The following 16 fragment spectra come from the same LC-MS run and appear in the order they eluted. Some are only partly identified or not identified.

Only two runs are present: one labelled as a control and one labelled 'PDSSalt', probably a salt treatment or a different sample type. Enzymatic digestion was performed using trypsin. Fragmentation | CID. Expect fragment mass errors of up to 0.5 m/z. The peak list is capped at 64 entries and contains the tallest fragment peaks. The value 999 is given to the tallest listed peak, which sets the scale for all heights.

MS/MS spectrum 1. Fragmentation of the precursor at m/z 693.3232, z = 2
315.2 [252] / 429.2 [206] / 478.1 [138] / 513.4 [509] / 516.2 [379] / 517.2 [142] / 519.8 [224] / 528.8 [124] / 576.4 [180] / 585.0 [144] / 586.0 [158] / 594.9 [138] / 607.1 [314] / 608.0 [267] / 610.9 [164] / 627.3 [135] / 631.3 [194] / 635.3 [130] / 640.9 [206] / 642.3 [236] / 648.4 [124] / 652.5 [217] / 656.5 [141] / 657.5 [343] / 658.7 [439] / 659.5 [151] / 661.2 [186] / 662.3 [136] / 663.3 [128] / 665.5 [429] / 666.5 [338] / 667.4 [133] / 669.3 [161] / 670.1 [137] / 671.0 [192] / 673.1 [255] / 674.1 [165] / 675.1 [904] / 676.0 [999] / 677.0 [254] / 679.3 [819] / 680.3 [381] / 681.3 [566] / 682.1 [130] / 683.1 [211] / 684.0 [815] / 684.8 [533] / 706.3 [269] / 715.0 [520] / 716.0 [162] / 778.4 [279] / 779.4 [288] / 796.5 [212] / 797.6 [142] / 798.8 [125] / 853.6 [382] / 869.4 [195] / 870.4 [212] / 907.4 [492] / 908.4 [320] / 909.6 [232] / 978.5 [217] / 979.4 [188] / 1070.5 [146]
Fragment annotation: 679.3 is y6 | 684.0 is prec-H2O²⁺ | 907.4 is y8 | 680.3 is y6 isotope | 516.2 is y5 | 657.5 is y12²⁺ | 908.4 is y8 isotope | 607.1 is b6 | 778.4 is y7 | 706.3 is b7 | 315.2 is y3 | 978.5 is y9 | 429.2 is y4 | 869.4 is b8 | 1070.5 is b10 | 517.2 is y5 isotope | 478.1 is b5
Top candidate: AGDYAEVYSNPAK as its M+1 isotope (confidence 0.99)
Mods: none | Elemental formula: C61H89N15O22 | Order not fixed by the main ion series: G2-Y4, P11-K13

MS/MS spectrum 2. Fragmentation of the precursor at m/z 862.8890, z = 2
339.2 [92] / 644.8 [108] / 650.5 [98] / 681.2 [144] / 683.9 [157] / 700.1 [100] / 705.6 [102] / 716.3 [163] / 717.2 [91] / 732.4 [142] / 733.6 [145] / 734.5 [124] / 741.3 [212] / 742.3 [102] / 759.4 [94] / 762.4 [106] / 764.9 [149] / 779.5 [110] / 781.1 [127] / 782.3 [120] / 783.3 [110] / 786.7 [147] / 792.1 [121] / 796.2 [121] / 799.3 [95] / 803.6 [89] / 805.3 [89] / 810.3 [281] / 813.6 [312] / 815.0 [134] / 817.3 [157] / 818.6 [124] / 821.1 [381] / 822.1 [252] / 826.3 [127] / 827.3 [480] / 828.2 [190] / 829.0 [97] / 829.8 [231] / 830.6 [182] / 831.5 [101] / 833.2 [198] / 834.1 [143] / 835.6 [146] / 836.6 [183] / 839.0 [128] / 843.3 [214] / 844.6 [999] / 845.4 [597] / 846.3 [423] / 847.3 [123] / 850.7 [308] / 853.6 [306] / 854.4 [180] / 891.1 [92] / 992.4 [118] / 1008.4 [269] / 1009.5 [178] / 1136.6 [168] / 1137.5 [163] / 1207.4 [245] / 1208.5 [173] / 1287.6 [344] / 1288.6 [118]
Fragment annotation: 853.6 is prec-H2O²⁺ | 1008.4 is y8 | 1207.4 is y10 | 1009.5 is y8 isotope | 1208.5 is y10 isotope | 1136.6 is y9 | 716.3 is b6 | 732.4 is y6 | 992.4 is b8 | 717.2 is b6 isotope
Top candidate: NEC[Carbamidomethyl]IAQFEENNSLR as its M+1 isotope (confidence 0.65)

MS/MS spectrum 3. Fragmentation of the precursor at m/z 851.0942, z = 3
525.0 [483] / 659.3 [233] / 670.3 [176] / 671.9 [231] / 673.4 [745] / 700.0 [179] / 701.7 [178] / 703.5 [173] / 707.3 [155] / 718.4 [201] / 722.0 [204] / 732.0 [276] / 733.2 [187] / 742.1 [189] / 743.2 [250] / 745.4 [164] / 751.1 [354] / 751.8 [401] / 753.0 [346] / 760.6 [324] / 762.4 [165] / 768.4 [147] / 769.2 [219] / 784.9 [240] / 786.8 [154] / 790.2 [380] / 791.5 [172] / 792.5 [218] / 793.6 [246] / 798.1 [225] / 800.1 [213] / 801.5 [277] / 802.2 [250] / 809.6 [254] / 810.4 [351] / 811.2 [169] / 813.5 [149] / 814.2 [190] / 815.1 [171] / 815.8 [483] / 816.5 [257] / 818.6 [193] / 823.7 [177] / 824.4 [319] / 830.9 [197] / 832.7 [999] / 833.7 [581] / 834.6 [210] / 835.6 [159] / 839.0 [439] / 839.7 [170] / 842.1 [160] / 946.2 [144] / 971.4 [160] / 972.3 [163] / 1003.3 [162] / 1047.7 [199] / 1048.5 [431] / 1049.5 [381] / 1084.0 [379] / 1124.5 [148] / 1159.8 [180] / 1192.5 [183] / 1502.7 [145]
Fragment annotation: 525.0 is y10²⁺ | 1048.5 is y10 | 751.8 is b16²⁺ | 790.2 is y16²⁺ | 659.3 is b7 | 800.1 is b17²⁺ | 1192.5 is y12 | 1159.8 is b24²⁺ | 971.4 is b10 | 1124.5 is b23²⁺ | 946.2 is y19²⁺
Top candidate: AVASQSDPSKPAAFGSPTYDGVIAGR as its M+2 isotope (confidence 0.90)
Mods: none | Elemental formula: C111H173N31O38 | Order not fixed by the main ion series: A1-D7, P8-K10, P11-F14, G15-S16, T18-I23, G25-R26

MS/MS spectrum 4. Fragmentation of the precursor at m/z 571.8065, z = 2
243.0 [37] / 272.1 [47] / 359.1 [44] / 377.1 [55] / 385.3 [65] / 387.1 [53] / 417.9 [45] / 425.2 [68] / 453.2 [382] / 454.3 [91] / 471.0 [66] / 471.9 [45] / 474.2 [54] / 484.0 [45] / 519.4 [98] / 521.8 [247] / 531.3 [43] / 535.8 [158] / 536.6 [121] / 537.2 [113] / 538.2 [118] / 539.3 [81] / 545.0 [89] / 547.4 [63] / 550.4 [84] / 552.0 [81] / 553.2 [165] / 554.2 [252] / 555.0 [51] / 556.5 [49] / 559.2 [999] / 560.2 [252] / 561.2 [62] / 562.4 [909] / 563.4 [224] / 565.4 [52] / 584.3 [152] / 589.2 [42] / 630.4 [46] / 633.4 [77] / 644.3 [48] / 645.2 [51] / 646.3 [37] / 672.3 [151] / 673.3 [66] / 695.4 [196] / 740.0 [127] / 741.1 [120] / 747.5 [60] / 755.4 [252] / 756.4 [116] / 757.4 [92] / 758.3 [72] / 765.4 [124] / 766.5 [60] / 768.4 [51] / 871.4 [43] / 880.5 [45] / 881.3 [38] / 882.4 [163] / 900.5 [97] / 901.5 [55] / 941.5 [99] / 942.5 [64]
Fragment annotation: 562.4 is prec-H2O²⁺ | 765.4 is y7 | 385.3 is y3 | 747.5 is y7-H2O | 766.5 is y7 isotope | 377.1 is b3 | 474.2 is b4 | 644.3 is b6 | 272.1 is y2 | 880.5 is y8 | 359.1 is b3-H2O | 531.3 is b5
Top candidate: C[Carbamidomethyl]TDPGLLLPR as its M+1 isotope (confidence 0.85)
Mods: carbamidomethylation on C1 | Elemental formula: C49H84N14O15S | Order not fixed by the main ion series: C1-T2, P9-R10

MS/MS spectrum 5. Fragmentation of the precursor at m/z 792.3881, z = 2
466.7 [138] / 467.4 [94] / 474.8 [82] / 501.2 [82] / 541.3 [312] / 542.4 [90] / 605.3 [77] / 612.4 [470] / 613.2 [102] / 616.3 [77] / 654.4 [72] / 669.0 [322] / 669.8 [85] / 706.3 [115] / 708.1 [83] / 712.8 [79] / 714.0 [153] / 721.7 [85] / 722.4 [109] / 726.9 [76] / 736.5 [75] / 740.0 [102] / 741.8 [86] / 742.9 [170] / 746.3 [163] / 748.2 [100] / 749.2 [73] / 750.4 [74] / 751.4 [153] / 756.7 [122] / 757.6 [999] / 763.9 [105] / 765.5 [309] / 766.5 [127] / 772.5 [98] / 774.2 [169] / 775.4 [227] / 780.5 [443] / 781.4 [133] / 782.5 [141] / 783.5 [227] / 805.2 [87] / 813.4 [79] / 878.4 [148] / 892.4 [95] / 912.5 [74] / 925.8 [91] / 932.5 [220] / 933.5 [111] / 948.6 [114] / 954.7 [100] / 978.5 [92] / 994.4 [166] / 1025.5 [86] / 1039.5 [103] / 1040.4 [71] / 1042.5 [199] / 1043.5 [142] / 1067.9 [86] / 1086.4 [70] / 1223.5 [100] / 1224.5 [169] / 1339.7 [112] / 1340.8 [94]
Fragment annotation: 765.5 is y6 | 878.4 is y7 | 766.5 is y6 isotope | 978.5 is b10 | 712.8 is y13²⁺ | 605.3 is y5
Top candidate: SAEGGGFVLC[Carbamidomethyl]PLYGR as its M+1 isotope (confidence 0.55)

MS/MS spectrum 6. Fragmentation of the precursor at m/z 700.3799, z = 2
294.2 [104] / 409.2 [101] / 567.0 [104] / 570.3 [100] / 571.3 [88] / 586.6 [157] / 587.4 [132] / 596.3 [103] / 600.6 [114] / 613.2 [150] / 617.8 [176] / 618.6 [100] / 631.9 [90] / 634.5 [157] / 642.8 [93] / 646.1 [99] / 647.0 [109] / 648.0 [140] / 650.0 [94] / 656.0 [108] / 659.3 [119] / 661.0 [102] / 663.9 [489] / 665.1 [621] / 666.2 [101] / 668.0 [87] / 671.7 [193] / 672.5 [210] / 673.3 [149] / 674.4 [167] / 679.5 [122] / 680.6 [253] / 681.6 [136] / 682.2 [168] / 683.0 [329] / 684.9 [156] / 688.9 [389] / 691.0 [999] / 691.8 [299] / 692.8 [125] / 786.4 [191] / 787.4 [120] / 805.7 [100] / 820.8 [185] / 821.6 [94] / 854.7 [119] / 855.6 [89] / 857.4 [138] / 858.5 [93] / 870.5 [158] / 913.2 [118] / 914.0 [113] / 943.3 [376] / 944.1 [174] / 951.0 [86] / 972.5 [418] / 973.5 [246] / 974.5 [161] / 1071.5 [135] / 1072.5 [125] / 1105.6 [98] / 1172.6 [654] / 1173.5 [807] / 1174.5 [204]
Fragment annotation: 691.0 is prec-H2O²⁺ | 1172.6 is y10 | 972.5 is y8 | 973.5 is y8 isotope | 786.4 is y6 | 682.2 is y5-NH3 or b7-H2O | 613.2 is b6 | 857.4 is y7 | 1071.5 is y9 | 787.4 is y6 isotope | 294.2 is y2 | 409.2 is b4-H2O | 570.3 is y4 | 1105.6 is b10 | 858.5 is y7 isotope
Top candidate: IITVDASEYIFK as its M+1 isotope (confidence 0.65) or LITVDASEYIFK as its M+1 isotope (confidence 0.30)

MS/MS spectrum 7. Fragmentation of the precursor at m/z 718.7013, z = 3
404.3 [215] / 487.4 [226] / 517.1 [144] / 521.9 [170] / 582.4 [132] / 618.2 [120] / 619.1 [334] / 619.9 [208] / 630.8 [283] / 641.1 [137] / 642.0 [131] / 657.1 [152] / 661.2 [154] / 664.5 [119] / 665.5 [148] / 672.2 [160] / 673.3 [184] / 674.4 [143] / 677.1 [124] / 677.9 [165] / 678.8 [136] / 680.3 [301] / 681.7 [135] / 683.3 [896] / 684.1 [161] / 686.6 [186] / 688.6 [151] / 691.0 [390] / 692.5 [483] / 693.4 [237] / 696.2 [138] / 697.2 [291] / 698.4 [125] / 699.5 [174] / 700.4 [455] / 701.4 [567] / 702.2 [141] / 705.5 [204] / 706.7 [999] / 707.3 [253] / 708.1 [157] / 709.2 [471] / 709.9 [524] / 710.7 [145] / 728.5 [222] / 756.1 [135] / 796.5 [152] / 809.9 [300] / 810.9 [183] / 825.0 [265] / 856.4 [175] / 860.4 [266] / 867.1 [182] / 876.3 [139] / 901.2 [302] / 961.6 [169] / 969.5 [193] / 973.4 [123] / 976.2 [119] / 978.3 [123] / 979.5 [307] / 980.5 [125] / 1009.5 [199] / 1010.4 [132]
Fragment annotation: 979.5 is y9 | 680.3 is y6 | 809.9 is b15-H2O²⁺ | 860.4 is b8 | 404.3 is y4 | 517.1 is y5 | 980.5 is y9 isotope | 978.3 is y18²⁺ | 973.4 is b9
Top candidate: TPTEVNAFLSNPTTYISAAR as its M+1 isotope (confidence 0.60)

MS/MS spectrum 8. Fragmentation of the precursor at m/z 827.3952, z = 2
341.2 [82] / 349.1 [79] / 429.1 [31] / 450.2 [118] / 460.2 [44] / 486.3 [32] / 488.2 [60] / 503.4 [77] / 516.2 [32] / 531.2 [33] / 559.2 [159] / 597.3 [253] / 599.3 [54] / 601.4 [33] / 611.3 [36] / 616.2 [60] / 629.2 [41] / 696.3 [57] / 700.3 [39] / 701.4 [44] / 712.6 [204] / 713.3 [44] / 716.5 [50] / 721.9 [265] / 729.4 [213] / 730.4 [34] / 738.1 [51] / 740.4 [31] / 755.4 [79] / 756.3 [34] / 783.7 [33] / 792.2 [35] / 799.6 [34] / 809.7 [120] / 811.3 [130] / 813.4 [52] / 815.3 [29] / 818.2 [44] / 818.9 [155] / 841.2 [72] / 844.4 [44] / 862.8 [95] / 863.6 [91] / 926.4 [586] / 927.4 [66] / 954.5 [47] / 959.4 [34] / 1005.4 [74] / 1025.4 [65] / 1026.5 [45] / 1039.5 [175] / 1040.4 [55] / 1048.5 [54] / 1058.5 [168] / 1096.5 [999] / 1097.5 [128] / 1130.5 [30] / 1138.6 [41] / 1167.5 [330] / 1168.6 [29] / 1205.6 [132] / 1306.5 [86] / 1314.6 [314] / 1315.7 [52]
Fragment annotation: 841.2 is y7 | 488.2 is a5 | 813.4 is b8 | 954.5 is y8 | 629.2 is b6 | 1138.6 is y10 | 700.3 is b7 | 601.4 is a6 | 516.2 is b5 | 740.4 is y6 | 1130.5 is b11
Top candidate: DGDEVLALTESTFEK (confidence 0.90)
Mods: none | Elemental formula: C71H112N16O29 | Termini: one end was not made by the enzyme | Order not fixed by the main ion series: D1-V5, E10-S11, T12-K15

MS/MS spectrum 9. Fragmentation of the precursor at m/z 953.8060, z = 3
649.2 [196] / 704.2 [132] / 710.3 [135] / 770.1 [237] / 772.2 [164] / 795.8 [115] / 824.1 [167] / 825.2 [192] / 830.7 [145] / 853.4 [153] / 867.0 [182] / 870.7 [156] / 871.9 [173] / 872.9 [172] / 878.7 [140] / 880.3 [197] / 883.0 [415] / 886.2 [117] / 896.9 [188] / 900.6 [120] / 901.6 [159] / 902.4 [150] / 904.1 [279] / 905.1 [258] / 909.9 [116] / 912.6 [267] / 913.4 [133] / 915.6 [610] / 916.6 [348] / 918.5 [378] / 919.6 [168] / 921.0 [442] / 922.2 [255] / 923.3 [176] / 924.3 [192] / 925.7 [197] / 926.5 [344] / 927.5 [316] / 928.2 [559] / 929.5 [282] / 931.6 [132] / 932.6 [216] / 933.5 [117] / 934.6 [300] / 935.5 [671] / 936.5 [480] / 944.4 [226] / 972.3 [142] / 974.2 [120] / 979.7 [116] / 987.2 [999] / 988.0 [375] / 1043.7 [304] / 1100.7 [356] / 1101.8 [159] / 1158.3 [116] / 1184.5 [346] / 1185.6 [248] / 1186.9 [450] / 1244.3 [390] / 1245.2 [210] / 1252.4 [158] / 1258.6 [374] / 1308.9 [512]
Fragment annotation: 987.2 is y19²⁺ | 1308.9 is y25²⁺ | 1186.9 is y23²⁺ | 1244.3 is y24²⁺ | 1100.7 is y21²⁺ | 1184.5 is b23²⁺ | 1043.7 is y20²⁺ | 929.5 is y18²⁺ | 944.4 is y9 | 772.2 is y15²⁺ | 900.6 is b17²⁺ | 886.2 is b8 | 1158.3 is y22²⁺
Top candidate: LEEDGDNIDTTLSLALVDAARPGTTDR as its M+1 isotope (confidence 0.90)
Mods: none | Elemental formula: C118H196N34O48 | Order not fixed by the main ion series: L1-E2, T10-L12, S13-V17, A19-G23, T24-R27

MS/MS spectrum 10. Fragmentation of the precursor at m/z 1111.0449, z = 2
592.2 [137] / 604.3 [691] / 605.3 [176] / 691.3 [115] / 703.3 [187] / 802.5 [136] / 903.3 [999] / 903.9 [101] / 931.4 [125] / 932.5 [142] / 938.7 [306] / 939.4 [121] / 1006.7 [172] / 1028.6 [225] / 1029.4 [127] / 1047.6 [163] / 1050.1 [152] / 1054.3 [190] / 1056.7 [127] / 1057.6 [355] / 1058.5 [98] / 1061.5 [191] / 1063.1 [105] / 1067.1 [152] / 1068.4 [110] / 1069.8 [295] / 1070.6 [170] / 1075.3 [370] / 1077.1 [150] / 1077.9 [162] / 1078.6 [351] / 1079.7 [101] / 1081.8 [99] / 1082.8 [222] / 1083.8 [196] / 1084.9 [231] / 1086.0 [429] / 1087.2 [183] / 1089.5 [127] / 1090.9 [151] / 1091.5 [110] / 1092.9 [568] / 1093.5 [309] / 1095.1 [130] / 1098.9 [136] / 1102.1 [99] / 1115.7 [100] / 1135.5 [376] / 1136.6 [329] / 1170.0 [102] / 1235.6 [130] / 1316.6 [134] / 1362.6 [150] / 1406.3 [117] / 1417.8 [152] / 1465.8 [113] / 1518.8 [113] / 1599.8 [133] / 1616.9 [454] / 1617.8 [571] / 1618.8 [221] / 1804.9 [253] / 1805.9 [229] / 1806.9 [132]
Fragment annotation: 903.3 is y16²⁺ | 604.3 is y5 | 1616.9 is b16 | 1135.5 is y10 | 1078.6 is y9 | 1136.6 is y10 isotope | 938.7 is y17²⁺ | 1804.9 is y16 | 1805.9 is y16 isotope | 1061.5 is y9-NH3 | 703.3 is y6 | 605.3 is y5 isotope | 802.5 is y7 | 931.4 is y8 | 1079.7 is y9 isotope
Top candidate: DASAAPGWMVVGFEVVPC[Carbamidomethyl]SIK as its M+1 isotope (confidence 0.90)
Mods: carbamidomethylation on C18 | Elemental formula: C100H154N24O29S2 | Order not fixed by the main ion series: D1-A4, P6-V11, P17-K21

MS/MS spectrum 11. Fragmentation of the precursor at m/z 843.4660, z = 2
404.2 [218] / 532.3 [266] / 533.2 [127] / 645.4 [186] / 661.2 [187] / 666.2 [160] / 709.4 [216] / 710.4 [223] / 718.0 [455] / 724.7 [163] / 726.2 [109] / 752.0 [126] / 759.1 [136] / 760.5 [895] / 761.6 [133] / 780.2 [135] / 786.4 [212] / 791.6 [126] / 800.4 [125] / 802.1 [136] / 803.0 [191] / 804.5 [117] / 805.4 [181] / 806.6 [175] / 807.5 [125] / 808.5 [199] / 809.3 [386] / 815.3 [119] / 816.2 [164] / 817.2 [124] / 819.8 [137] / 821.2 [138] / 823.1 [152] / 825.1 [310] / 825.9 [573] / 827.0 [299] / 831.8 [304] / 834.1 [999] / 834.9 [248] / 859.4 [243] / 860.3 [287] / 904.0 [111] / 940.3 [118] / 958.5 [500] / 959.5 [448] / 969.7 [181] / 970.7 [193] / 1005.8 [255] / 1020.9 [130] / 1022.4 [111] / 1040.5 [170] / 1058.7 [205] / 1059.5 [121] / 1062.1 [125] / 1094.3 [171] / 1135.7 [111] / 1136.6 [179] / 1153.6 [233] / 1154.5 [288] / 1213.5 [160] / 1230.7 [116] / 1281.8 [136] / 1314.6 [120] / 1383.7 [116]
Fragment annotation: 834.1 is prec-H2O²⁺ | 958.5 is y8 | 532.3 is y4 | 859.4 is y7 | 1153.6 is b11 | 710.4 is b7-NH3 | 404.2 is y3 | 709.4 is b7-H2O | 808.5 is b8-H2O | 645.4 is y5 | 1136.6 is b11-NH3 | 1040.5 is b10 | 1281.8 is b12 | 533.2 is y4 isotope | 1022.4 is b10-H2O
Top candidate: DNLIATVVDVLQTQR as its M+1 isotope (confidence 0.85)
Mods: none | Elemental formula: C72H125N21O25 | Order not fixed by the main ion series: D1-V7, D9-V10, T13-R15

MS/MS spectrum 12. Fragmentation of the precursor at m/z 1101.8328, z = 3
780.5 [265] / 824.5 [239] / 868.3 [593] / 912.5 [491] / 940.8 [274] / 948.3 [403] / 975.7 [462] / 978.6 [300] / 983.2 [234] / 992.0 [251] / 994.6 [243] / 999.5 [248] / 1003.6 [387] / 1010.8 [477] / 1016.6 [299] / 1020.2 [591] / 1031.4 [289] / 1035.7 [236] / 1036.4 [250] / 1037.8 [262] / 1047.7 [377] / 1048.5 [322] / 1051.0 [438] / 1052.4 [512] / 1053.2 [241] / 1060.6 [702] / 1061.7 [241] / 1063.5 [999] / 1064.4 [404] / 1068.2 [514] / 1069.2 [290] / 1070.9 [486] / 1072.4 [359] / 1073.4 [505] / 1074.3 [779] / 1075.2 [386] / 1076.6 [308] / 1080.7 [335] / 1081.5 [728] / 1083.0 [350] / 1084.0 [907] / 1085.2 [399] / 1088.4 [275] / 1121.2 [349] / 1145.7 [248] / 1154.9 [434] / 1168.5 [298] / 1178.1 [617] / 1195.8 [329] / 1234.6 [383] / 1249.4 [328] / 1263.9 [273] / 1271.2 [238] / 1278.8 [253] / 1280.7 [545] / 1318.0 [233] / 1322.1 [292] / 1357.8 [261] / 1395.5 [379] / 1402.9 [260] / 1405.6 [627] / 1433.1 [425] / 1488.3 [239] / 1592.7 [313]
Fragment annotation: 1178.1 is y21²⁺ | 868.3 is y6 | 1280.7 is y10 | 1052.4 is y8 | 912.5 is y15²⁺ | 1433.1 is b26²⁺ | 948.3 is b8 | 1234.6 is y22²⁺ | 1121.2 is y20²⁺ | 1592.7 is b15 | 940.8 is y16²⁺ | 1488.3 is b27-H2O²⁺
Top candidate: MSFEPQDLNGDTSGLGPFELDALQDWEYK as its M+1 isotope (confidence 0.90)
Mods: none | Elemental formula: C147H212N34O51S | Order not fixed by the main ion series: M1-D7, G10-S13, G16-E19, L20-D21, A22-L23, Q24-W26, E27-K29

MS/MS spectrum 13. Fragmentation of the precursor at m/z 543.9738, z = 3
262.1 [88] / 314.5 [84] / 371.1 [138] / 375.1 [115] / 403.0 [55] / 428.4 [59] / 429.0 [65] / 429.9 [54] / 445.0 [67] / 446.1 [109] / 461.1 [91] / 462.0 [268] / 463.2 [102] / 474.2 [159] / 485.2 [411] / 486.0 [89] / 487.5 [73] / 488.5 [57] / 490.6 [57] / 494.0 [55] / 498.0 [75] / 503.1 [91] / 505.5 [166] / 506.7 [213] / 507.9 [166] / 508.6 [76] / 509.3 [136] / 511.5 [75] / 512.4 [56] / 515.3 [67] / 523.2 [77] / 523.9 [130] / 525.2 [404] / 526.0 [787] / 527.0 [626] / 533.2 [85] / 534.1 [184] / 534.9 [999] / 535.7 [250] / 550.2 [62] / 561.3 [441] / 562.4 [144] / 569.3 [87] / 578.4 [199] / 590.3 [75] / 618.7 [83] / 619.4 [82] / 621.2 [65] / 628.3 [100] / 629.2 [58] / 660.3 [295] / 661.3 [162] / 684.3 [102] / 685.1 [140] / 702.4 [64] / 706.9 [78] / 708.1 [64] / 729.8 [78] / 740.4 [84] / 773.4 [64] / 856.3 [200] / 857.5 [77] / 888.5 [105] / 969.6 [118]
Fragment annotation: 534.9 is b10²⁺ | 526.0 is b10-H2O²⁺ | 561.3 is y5 | 485.2 is b9²⁺ | 660.3 is y6 | 856.3 is b8 | 578.4 is b11²⁺ | 661.3 is y6 isotope | 474.2 is y4 | 562.4 is y5 isotope | 371.1 is b7²⁺ | 969.6 is b9 | 375.1 is y3 | 888.5 is y8 | 684.3 is b13²⁺ | 628.3 is b6 or b12²⁺ | 262.1 is y2 | 569.3 is b11-H2O²⁺ | 706.9 is y13²⁺ | 857.5 is b8 isotope | 773.4 is y7
Top candidate: SEGQLLLDLVSVLDK as its M+1 isotope (confidence 0.90)
Mods: none | Elemental formula: C72H125N17O25 | Order not fixed by the main ion series: S1-E2, G3-L7, D14-K15

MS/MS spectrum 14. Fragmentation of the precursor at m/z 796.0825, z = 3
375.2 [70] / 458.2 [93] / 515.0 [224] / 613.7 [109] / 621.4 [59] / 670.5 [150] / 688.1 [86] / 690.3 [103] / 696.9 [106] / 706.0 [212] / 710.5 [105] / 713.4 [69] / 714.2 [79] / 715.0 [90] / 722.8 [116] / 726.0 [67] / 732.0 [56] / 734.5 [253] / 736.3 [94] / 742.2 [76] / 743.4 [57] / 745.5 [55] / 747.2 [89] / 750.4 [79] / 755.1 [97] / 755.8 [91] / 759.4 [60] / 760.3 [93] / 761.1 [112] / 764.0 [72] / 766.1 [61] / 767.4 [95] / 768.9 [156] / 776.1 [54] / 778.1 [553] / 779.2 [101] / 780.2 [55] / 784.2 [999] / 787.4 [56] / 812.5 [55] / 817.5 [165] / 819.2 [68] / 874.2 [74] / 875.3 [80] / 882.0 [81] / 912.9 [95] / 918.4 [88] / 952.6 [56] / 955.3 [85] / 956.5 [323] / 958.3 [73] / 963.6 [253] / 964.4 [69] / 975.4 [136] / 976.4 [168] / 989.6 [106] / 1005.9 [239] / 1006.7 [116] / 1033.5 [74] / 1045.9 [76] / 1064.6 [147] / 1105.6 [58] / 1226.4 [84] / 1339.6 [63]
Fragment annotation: 784.2 is b17²⁺ | 734.5 is b16²⁺ | 963.6 is y18²⁺ | 1005.9 is b20²⁺ | 706.0 is b15²⁺ | 670.5 is b14²⁺ | 1064.6 is y20²⁺ | 975.4 is y8 | 613.7 is b13²⁺ | 696.9 is b15-H2O²⁺ | 690.3 is y5 | 912.9 is b19²⁺ | 918.4 is y7 | 375.2 is y3 | 819.2 is y6 | 1339.6 is b14
Top candidate: SGITTPSAVAELVIAGVEEWNNK as its M+1 isotope (confidence 0.90)
Mods: none | Elemental formula: C105H169N27O36 | Order not fixed by the main ion series: S1-I3, P6-V13, N21-K23

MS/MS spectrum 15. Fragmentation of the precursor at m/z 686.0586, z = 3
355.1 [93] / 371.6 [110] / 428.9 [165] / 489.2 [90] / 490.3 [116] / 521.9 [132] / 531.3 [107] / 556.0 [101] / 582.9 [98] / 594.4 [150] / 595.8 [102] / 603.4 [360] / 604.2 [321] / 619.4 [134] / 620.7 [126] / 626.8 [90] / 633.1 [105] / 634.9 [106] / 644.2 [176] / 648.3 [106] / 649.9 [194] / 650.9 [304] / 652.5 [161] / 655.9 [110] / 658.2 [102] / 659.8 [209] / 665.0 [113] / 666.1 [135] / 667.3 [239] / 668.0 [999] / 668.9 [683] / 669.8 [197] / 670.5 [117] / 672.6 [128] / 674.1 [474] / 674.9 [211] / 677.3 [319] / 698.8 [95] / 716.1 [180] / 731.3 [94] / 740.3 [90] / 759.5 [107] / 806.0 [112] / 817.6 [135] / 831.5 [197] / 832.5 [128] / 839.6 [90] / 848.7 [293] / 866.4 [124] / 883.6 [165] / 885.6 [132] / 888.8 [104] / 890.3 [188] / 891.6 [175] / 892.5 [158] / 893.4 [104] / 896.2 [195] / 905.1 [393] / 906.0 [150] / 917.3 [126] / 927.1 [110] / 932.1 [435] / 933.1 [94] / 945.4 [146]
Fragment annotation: 932.1 is b17-H2O²⁺ | 905.1 is y16²⁺ | 603.4 is y5 | 650.9 is y11²⁺ | 848.7 is y15²⁺ | 831.5 is y7 | 891.6 is b16²⁺ | 945.4 is y8 | 832.5 is y7 isotope | 670.5 is b12²⁺ | 556.0 is b10²⁺ | 489.2 is y4
Top candidate: VFLSPVLQLLNDLNQSVR as its M+1 isotope (confidence 0.90)
Mods: none | Elemental formula: C93H155N25O27 | Order not fixed by the main ion series: V1-F2, S4-L7, Q8-L10, Q15-S16, V17-R18

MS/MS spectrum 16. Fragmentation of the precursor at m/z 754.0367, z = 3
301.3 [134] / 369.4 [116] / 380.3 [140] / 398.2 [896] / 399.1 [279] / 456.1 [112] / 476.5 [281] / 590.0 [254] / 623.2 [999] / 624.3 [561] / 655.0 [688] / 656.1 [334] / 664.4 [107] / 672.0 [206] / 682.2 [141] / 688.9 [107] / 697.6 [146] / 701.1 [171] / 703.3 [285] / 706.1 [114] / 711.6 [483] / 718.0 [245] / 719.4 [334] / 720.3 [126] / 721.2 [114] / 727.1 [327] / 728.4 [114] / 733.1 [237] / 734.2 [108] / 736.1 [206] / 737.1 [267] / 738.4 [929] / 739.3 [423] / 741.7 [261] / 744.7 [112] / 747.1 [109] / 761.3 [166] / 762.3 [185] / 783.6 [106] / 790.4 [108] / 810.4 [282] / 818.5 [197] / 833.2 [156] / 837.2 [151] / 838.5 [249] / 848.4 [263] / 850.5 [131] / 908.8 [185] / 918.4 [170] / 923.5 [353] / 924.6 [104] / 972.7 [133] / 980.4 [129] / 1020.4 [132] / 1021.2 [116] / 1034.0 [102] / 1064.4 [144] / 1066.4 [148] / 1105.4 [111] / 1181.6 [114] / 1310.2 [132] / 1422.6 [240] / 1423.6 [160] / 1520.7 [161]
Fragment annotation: 623.2 is y6 | 738.4 is y7 | 398.2 is y4 | 655.0 is b11²⁺ | 711.6 is b12²⁺ | 739.3 is y7 isotope | 719.4 is b6 | 399.1 is y4 isotope | 848.4 is b7 | 761.3 is b13²⁺ or y14-H2O²⁺ | 1520.7 is b13 | 1066.4 is b9 | 706.1 is y13²⁺
Top candidate: SM[Oxidation]LEELESMLEIVDPQPPGK as its M+2 isotope (confidence 0.85) or SMLEELESM[Oxidation]LEIVDPQPPGK as its M+2 isotope (confidence 0.05)
Mods: oxidation on M2 | Elemental formula: C97H160N22O35S2 | Order not fixed by the main ion series: S1-L6, S8-M9, L10-E11, P15-Q16, P17-K20